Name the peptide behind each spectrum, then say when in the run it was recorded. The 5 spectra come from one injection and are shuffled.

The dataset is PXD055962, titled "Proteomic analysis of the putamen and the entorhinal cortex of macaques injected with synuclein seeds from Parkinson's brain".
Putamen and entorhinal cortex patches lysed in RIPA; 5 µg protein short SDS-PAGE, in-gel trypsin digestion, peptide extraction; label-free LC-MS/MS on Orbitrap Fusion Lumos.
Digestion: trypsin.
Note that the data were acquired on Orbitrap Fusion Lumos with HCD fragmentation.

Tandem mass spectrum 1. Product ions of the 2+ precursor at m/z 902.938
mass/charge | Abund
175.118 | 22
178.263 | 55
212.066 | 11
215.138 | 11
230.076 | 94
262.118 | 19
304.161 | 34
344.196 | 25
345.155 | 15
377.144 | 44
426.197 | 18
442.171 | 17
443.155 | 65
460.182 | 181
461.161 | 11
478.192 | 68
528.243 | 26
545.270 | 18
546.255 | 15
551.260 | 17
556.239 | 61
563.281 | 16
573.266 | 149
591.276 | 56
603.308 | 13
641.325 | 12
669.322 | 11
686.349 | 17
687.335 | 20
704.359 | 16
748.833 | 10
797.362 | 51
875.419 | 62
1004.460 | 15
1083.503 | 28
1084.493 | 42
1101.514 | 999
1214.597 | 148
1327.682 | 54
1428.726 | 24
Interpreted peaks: 175.118 -> y(1) | 304.161 -> y(2) | 603.308 -> y(5) | 875.419 -> y(8) | 1004.460 -> y(9) | 1101.514 -> y(10) | 551.260 -> y(10)^2 | 1214.597 -> y(11) | 1327.682 -> y(12) | 1428.726 -> y(13) | 230.076 -> b(2) | 377.144 -> b(3) | 478.192 -> b(4) | 591.276 -> b(5) | 704.359 -> b(6) | 1083.503 -> y(10)-H2O | 1084.493 -> y(10)-NH3 | 212.066 -> b(2)-H2O | 460.182 -> b(4)-H2O | 461.161 -> b(4)-NH3 | 573.266 -> b(5)-H2O | 686.349 -> b(6)-H2O | 687.335 -> b(6)-NH3 | 563.281 -> a(5) | 215.138 -> TL internal | 262.118 -> NF internal
Sequence: DNFTLIPEGTNGIEER
Est. probability: 0.99
Alternative assignments: n/a
RT (min): 65.4

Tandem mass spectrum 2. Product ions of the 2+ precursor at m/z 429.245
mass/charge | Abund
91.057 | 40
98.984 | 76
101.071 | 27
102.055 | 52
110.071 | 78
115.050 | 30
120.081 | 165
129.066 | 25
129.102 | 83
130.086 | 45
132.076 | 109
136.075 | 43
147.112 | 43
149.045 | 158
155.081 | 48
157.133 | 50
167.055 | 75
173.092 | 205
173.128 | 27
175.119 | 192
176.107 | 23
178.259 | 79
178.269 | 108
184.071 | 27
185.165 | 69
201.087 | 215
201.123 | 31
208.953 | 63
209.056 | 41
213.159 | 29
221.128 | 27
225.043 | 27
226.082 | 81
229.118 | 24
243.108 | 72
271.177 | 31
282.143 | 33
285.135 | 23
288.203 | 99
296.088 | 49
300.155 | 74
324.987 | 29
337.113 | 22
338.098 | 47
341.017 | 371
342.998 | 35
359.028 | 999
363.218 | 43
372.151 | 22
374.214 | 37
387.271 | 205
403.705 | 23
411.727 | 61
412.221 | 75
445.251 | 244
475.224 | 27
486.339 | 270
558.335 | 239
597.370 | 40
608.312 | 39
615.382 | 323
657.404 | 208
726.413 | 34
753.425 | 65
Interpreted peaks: 175.119 -> y(1) | 288.203 -> y(2) | 387.271 -> y(3) | 486.339 -> y(4) | 615.382 -> y(5) | 243.108 -> b(2) | 372.151 -> b(3) | 271.177 -> y(2)-NH3 | 597.370 -> y(5)-H2O | 726.413 -> y(6)-NH3 | 363.218 -> y(6)-H2O^2 | 226.082 -> b(2)-NH3 | 101.071 -> immonium Q | 102.055 -> immonium E
Sequence: NQEVVLR
Est. probability: 0.99
Alternative assignments: n/a
RT (min): 25.6

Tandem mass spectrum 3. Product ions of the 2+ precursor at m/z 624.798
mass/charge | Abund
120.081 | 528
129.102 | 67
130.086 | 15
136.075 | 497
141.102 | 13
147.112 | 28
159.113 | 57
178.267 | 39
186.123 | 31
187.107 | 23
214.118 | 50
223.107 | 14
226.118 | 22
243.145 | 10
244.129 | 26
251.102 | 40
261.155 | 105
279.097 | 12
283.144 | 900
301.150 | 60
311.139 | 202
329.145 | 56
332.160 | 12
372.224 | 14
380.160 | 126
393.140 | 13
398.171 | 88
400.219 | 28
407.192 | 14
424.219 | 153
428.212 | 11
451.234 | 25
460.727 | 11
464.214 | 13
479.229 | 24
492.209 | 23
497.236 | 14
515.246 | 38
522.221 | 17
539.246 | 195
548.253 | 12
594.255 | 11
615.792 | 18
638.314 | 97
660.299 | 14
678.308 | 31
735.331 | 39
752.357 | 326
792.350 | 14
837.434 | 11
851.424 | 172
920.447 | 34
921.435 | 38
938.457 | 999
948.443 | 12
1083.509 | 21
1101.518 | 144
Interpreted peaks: 147.112 -> y(1) | 261.155 -> y(2) | 424.219 -> y(3) | 539.246 -> y(4) | 638.314 -> y(5) | 752.357 -> y(6) | 851.424 -> y(7) | 938.457 -> y(8) | 1101.518 -> y(9) | 311.139 -> b(2) | 398.171 -> b(3) | 497.236 -> b(4) | 129.102 -> y(1)-H2O | 130.086 -> y(1)-NH3 | 243.145 -> y(2)-H2O | 244.129 -> y(2)-NH3 | 407.192 -> y(3)-NH3 | 522.221 -> y(4)-NH3 | 735.331 -> y(6)-NH3 | 920.447 -> y(8)-H2O | 921.435 -> y(8)-NH3 | 460.727 -> y(8)-H2O^2 | 1083.509 -> y(9)-H2O | 380.160 -> b(3)-H2O | 479.229 -> b(4)-H2O | 594.255 -> b(5)-NH3 | 283.144 -> a(2) | 615.792 -> parent-H2O^2 | 159.113 -> SV-CO internal | 186.123 -> VN-CO internal | 187.107 -> SV internal | 214.118 -> VN internal | 223.107 -> YS-CO internal | 251.102 -> YS internal | 279.097 -> DY internal | 301.150 -> SVN internal | 329.145 -> NVD internal | 393.140 -> DYN internal | 400.219 -> SVNV internal | 428.212 -> VNVD internal | 464.214 -> YSVN internal | 492.209 -> NVDY internal | 120.081 -> immonium F | 136.075 -> immonium Y
Sequence: FYSVNVDYNK
Est. probability: 0.99
Alternative assignments: n/a
RT (min): 43.8

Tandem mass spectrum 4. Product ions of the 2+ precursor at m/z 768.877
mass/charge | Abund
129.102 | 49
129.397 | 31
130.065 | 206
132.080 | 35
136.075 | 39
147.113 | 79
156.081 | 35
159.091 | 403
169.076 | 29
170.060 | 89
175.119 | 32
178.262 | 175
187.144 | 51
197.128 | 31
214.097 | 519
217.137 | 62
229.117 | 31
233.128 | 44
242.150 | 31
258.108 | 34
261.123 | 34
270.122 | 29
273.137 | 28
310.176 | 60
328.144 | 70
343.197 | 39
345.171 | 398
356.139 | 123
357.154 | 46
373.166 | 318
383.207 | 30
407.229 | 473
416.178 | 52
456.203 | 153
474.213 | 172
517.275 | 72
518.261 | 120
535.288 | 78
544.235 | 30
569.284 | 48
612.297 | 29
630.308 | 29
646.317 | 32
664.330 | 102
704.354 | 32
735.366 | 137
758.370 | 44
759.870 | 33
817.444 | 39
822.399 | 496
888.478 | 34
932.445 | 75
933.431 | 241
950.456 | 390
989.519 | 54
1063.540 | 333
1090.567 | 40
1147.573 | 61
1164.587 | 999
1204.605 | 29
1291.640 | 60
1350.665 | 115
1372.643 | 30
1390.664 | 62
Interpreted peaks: 147.113 -> y(1) | 310.176 -> y(2) | 407.229 -> y(3) | 535.288 -> y(4) | 664.330 -> y(5) | 735.366 -> y(6) | 822.399 -> y(7) | 950.456 -> y(8) | 1063.540 -> y(9) | 1164.587 -> y(10) | 1350.665 -> y(11) | 373.166 -> b(2) | 474.213 -> b(3) | 129.102 -> y(1)-H2O | 517.275 -> y(4)-H2O | 518.261 -> y(4)-NH3 | 646.317 -> y(5)-H2O | 932.445 -> y(8)-H2O | 933.431 -> y(8)-NH3 | 456.203 -> b(3)-H2O | 569.284 -> b(4)-H2O | 345.171 -> a(2) | 759.870 -> parent-H2O^2 | 233.128 -> PY-CO internal | 242.150 -> IQ internal | 258.108 -> EQ internal | 261.123 -> PY internal | 343.197 -> TIQ internal | 416.178 -> QSAE internal | 136.075 -> immonium Y | 159.091 -> immonium W
Sequence: WWTIQSAEQPYK
Est. probability: 0.99
Alternative assignments: n/a
RT (min): 58.4

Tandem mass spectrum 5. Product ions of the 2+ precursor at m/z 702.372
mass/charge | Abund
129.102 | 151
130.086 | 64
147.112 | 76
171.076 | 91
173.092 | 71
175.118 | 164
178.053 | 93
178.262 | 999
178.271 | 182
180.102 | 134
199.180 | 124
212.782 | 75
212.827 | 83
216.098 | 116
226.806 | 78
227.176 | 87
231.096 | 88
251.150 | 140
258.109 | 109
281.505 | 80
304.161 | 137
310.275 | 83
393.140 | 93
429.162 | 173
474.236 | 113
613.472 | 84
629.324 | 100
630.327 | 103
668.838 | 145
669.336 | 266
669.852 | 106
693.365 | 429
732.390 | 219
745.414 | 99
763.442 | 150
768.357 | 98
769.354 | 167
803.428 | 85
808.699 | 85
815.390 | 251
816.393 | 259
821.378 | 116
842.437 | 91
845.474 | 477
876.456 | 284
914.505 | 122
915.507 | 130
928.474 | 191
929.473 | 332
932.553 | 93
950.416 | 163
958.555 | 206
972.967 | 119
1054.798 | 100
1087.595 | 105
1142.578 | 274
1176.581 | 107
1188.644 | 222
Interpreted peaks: 147.112 -> y(1) | 732.390 -> y(6) | 845.474 -> y(7) | 958.555 -> y(8) | 1087.595 -> y(9) | 1188.644 -> y(10) | 216.098 -> b(2) | 129.102 -> y(1)-H2O | 130.086 -> y(1)-NH3 | 429.162 -> b(4)-NH3 | 693.365 -> parent-H2O^2
Sequence: QSTEILQELQSK
Est. probability: 0.99
Alternative assignments: n/a
RT (min): 48.5